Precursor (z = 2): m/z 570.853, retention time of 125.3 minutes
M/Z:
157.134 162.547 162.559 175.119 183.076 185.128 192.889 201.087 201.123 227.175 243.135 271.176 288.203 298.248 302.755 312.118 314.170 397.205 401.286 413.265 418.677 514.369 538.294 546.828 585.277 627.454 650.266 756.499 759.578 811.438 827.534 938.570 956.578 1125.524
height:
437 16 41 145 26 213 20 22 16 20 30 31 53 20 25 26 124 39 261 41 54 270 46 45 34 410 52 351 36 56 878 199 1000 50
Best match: ALEAELLLLR - 0.99
Chemical formula: C52H93N13O15; Theoretical neutral mass: 1139.6914 Da; Matched intensity: 88%; Bond coverage: 8 of 9; Observed mass: 1139.691 Da
Ions assigned: 157.13 a2, 175.12 y1, 183.08 internal EA-H2O, 185.13 b2, 201.09 internal EA, 227.18 internal LL, 243.14 internal LE, 271.18 y2-NH3, 288.20 y2, 314.17 b3, 401.29 y3, 514.37 y4, 627.45 y5, 756.50 y6, 827.53 y7, 938.57 y8-H2O, 956.58 y8

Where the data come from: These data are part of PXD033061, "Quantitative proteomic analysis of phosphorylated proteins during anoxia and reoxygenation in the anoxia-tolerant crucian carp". The sample analysed here came from Carassius carassius. Proteins were subjected to digestion with trypsin. The mass spectrometer used for acquisition was Q Exactive.